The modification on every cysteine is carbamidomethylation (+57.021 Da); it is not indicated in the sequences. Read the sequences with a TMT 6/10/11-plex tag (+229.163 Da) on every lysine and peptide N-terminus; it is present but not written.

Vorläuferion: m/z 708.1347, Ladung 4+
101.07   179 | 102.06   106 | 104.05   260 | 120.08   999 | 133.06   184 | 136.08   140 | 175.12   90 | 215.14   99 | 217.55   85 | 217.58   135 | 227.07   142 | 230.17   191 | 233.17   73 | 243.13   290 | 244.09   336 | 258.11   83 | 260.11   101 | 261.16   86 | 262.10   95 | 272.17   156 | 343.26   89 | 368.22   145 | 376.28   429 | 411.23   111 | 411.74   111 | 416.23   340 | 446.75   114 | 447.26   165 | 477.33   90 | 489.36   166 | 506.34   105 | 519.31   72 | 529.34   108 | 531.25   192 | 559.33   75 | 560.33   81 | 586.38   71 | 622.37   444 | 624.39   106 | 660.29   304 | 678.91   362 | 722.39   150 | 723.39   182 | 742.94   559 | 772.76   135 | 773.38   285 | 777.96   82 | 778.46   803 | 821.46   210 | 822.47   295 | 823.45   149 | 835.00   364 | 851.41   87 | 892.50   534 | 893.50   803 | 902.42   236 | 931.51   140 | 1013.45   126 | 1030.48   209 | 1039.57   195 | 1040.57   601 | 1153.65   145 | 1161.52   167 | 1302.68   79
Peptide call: LKDLEEGIQALMQELEDGSPR
ID confidence: almost certain, 99%
Lower-ranked matches: n/a
Modifications: only the fixed ones
Molecular formula: C116[13C]8H207N29[15N]2O41S
Calculated mass: 2828.4996 Da
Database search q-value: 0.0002
Order not fixed by the main ion series: K2-E5, E6-G7, G18-S19
Fragment assignments: y1 +R at 175.12, y2 +P at 272.17, y4 +GS at 416.23, y5 +D at 531.25, y6 +E at 660.29, y7 +L at 773.38, y8 +E at 902.42, y9 +Q at 1030.48, y10 +M at 1161.52, b1 +L at 343.26, b5 2+ at 529.34, b7 2+ +EG at 622.37, b8 2+ +I at 678.91, b9 2+ +Q at 742.94, b10 2+ +A at 778.46, b11 2+ +L at 835.00, y9-NH3 at 1013.45, internal KDL at 586.38, Q immonium at 101.07, E immonium at 102.06, M immonium at 104.05, cleaved tag at 230.17

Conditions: Organism of origin: Rattus norvegicus. Sample conditions: material: adenohypophysis; multiplexed conditions: negative control and GnRH (gonadorelin) treated. The protease here was trypsin. Precursors were fragmented using HCD; instrument: Q Exactive HF.